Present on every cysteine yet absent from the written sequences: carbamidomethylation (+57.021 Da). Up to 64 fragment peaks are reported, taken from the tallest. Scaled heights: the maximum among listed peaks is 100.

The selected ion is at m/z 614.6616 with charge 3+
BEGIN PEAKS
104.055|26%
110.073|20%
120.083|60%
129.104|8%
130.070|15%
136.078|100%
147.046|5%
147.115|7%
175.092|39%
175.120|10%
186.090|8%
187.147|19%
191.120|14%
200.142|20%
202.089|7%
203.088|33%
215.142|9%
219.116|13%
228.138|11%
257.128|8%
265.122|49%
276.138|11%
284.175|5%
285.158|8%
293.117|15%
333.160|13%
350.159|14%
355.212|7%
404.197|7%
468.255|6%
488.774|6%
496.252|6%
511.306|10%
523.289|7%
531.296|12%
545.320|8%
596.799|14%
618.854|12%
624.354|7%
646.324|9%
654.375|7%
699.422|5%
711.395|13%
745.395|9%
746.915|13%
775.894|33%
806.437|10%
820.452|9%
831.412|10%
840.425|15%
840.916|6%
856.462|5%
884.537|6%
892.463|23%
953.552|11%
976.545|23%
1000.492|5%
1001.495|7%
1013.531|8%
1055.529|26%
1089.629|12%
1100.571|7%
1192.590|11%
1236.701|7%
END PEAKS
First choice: MAFANAFLGINHSIAHK (0.99)
PTMs: none
Calculated monoisotopic mass: 1840.9407 Da
Error: +12.1 ppm
Explained intensity: 40%
Cleavages seen: 11 of 16
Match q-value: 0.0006
Termini: one end was not made by the enzyme
Order not shown by the fragments: M1-A2, G9-I10, N11-I14
Ion assignments: {"immonium M": 104.06, "immonium H": 110.07, "immonium F": 120.08, "y1-H2O": 129.10, "y1": 147.12, "a2": 175.09, "b2": 203.09, "int ANA": 257.13, "y2": 284.18, "int GIN": 285.16, "int FAN": 333.16, "b3": 350.16, "y3": 355.21, "int AFAN": 404.20, "y9(2+)": 488.77, "y10(2+)": 545.32, "y11(2+)": 618.85, "y12(2+)": 654.38, "y13(2+)": 711.40, "y14(2+)": 746.92, "y7": 806.44, "y15(2+)": 820.45, "y9": 976.55, "y10": 1089.63, "y11": 1236.70}

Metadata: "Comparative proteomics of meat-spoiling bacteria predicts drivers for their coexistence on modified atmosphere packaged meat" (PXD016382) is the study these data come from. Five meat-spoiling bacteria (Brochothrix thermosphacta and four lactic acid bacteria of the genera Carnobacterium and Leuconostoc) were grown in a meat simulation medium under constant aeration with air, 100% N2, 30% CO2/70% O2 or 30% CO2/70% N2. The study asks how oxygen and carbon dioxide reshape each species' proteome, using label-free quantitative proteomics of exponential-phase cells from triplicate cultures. Sample conditions: material: bacterial cells; medium: meat simulation medium; time: exponential growth phase. Protease: trypsin. Note that the data were acquired on Q Exactive HF-X with HCD fragmentation.